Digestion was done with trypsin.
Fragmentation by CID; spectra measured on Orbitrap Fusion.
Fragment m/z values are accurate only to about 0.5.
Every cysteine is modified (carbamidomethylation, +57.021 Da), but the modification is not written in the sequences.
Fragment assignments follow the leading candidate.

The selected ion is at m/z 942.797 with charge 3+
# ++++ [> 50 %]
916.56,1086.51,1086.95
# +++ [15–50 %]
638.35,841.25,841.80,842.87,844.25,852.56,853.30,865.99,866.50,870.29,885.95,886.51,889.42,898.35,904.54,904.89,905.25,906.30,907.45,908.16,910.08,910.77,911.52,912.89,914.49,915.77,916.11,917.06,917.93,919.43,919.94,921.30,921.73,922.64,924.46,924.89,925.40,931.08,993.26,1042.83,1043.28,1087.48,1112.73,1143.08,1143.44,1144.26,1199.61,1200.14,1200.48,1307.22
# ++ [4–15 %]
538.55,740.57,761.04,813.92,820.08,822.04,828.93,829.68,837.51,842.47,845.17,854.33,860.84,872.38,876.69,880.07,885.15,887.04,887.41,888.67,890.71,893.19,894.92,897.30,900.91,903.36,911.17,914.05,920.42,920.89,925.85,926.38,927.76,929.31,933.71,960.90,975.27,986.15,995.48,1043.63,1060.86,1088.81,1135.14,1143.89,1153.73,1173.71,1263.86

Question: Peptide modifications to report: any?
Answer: Modifications to report: none.

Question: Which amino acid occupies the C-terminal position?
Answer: Arginine (R)

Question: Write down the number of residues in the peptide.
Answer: Length: 24 residues.

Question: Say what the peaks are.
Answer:
y(6) 924.46
y(13) 2+ 820.08
y(16) 2+ 986.15
y(17) 2+ 1043.28
y(18) 2+ 1086.95
y(19) 2+ 1143.08
y(20) 2+ 1199.61
y(21) 2+ 1263.86
y(22) 2+ 1307.22
y(23) 3+ 910.08

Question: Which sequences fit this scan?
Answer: VNSQLISNACTDALSAEKYYYFIR 0.99

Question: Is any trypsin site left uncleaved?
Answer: Yes, 1: after K18.